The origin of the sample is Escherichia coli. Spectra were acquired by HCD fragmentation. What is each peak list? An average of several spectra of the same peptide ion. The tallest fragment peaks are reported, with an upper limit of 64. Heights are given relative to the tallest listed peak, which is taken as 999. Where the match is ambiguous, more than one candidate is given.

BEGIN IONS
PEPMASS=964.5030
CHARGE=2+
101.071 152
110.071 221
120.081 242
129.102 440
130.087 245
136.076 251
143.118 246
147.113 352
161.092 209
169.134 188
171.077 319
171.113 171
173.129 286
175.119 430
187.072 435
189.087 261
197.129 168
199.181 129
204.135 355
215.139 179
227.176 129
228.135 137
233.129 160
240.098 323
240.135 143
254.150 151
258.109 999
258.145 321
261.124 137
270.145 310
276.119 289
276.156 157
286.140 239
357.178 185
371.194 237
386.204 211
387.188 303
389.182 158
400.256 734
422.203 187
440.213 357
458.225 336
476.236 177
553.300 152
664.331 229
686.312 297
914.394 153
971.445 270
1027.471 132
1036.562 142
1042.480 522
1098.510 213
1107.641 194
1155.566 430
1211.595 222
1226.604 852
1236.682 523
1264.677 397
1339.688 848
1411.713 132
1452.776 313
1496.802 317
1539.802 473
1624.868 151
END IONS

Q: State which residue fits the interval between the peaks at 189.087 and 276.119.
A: That is a gap of 87.032, so it matches serine (S) (residue mass 87.032).

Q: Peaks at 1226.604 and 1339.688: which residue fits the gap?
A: Gap 113.084: leucine or isoleucine (L/I), residue mass 113.084.

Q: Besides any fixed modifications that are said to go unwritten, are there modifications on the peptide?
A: Yes - a sodium ion in place of a proton on E13.

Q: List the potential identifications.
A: TSSLSILAIAGVEPYQEK, carrying a sodium ion in place of a proton (+21.982 Da) at an undetermined site (0.99)

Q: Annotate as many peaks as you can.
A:
147.11 → y1+
276.16 → y2+
664.33 → y5+
971.45 → y8+
1042.48 → y9+
1155.57 → y10+
1226.60 → y11+
1339.69 → y12+
1452.78 → y13+
1539.80 → y14+
189.09 → b2+
276.12 → b3+
476.24 → b5+
1264.68 → b13+
129.10 → y1-H2O+
130.09 → y1-NH3+
258.15 → y2-H2O+
386.20 → y3-H2O+
387.19 → y3-NH3+
171.08 → b2-H2O+
258.11 → b3-H2O+
371.19 → b4-H2O+
458.23 → b5-H2O+
161.09 → a2+
1236.68 → a13+
199.18 → int(IL-CO)
227.18 → int(IL)
228.14 → int(AGV)
233.13 → int(PY-CO)
261.12 → int(PY)
389.18 → int(PYQ)
101.07 → immonium Q
136.08 → immonium Y

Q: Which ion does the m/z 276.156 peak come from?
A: The ion at m/z 276.156 is y2+, corresponding to the last 2 residues (EK), charge 1+.

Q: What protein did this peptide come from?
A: RNA polymerase-binding transcription factor DksA (dksA, P0ABS1), residues 9 to 26.

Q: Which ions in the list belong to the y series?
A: y1, y2, y5, y8, y9, y10, y11, y12, y13 and y14.